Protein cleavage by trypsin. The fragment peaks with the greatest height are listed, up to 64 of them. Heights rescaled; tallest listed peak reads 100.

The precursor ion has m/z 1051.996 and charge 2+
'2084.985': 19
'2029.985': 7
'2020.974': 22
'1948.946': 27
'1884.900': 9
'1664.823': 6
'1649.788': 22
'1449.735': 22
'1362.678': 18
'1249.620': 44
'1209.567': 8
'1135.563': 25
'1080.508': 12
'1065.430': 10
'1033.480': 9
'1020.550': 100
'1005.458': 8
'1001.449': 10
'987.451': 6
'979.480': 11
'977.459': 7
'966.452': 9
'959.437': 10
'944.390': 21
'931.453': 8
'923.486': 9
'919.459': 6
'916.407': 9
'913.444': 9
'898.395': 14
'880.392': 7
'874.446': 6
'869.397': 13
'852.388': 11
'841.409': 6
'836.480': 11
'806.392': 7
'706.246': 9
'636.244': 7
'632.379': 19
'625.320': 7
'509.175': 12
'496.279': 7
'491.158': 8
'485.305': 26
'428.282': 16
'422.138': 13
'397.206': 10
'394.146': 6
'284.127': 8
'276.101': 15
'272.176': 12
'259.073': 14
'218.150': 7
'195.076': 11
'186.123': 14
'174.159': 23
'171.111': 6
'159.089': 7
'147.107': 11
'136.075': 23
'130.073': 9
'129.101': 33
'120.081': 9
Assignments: immonium F (120.081), y1-H2O (129.101), immonium Y (136.075), y2 (218.150), b2-NH3 (259.073), b2 (276.101), b3-NH3 (422.138), y4 (428.282), y5 (485.305), b4-NH3 (509.175), y12²⁺ (625.320), y6 (632.379), b5-H2O (636.244), y8 (836.480), y9 (923.486), y10 (1020.550), b9-H2O (1065.430), y11 (1135.563), y12 (1249.620), y14 (1449.735), y16 (1664.823)
Candidate: QM[+15.9949]YSQSINDPSGFFGPLAK
Chance of being right: 99%
Theoretical neutral mass: 2101.9779 Da | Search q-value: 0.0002 | Order not shown by the fragments: Q1-M2, S4-Q5, S6-I7, G12-F13, P16-L17, A18-K19